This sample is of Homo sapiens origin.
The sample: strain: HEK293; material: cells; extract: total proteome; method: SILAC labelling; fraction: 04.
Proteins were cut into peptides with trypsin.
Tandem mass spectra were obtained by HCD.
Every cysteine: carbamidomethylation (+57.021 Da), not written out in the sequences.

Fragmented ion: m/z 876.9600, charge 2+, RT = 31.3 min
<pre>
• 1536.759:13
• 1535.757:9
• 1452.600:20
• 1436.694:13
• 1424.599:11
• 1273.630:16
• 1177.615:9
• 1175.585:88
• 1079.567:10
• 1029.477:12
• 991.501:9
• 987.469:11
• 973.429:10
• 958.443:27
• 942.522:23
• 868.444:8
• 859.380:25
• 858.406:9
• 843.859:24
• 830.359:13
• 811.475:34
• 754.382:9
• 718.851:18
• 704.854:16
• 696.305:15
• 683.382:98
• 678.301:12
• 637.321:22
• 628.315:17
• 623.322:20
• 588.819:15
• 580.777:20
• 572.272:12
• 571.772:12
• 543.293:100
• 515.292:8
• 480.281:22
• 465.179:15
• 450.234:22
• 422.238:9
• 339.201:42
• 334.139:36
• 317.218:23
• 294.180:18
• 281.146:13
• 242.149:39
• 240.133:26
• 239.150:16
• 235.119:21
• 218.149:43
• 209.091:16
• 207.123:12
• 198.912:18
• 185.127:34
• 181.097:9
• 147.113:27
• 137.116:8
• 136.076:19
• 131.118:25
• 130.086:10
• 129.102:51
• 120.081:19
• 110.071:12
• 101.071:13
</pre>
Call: (-17.03)-QPLQKPSHCTIYVAK, probability 99%
Modifications: cyclisation to pyroglutamate on the N-terminus
Formula: C79H125N21O22S
Mass error: +1.5 ppm
Cleavages seen: 9 of 14
Protein match: Leucine--tRNA ligase, cytoplasmic (LARS1, Q9P2J5)
Location: 928-942
Identified fragments:
- 101.07: immonium Q
- 110.07: immonium H
- 129.10: y1-H2O
- 130.09: y1-NH3
- 136.08: immonium Y
- 147.11: y1
- 181.10: a2
- 209.09: b2
- 218.15: y2
- 294.18: a3
- 317.22: y3
- 339.20: int(PLQ)
- 422.24: a4
- 450.23: b4
- 480.28: y4
- 571.77: b10-H2O++
- 572.27: b10-H2O++ 13C
- 580.78: b10++
- 628.32: b11-H2O++
- 637.32: b11++
- 718.85: b12++
- 868.44: precursor-NH3++
- 991.50: y8
- 1175.59: y10
- 1273.63: b11
- 1436.69: b12
- 1535.76: b13
- 1536.76: b13 13C